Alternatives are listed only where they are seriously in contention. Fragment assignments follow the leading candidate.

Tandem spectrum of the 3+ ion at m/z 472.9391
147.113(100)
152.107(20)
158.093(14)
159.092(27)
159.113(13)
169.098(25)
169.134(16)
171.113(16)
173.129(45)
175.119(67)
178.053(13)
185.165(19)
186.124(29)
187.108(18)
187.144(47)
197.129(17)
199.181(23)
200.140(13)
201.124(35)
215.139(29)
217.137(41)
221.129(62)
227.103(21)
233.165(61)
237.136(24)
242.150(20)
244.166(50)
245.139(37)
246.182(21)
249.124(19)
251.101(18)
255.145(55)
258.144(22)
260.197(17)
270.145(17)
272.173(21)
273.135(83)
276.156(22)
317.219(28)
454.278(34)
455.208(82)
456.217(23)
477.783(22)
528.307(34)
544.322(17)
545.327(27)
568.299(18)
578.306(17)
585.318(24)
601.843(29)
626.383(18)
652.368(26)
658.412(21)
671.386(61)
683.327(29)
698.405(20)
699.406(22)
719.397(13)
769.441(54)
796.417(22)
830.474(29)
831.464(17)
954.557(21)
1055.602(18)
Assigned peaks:
147.113 y1+ +K
260.197 y2+ +L
317.219 y3+ +G
159.113 y3++
454.278 y4+ +H
585.318 y5+ +M
698.405 y6+ +L
769.441 y7+ +A
954.557 y8+ +K[+57.0215]
477.783 y8++
1055.602 y9+ +T
528.307 y9++
601.843 y10++ +F
652.368 y11++ +T
215.139 b2+ +LT
197.129 b2-H2O+
187.144 a2+
Interpretation: LTFTK[+57.0215]ALMHGLK
Match confidence: 90%
Formula: C65H109N17O16S | Monoisotopic mass: 1415.7959 Da | Share of listed intensity explained: 28% | Backbone bonds with an ion: 11 of 11 | Source protein: Juvenile hormone binding protein (brP2095, Q402D4) | Residues: 81-92

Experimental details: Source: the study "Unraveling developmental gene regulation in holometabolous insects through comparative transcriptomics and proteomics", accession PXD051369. The sample analysed here came from Bombyx mori. Recorded for this sample: material: whole animal; time: pupa, day 3 post-pupation; stage: pupa. The protease here was trypsin. These are HCD spectra acquired on Orbitrap Exploris 480.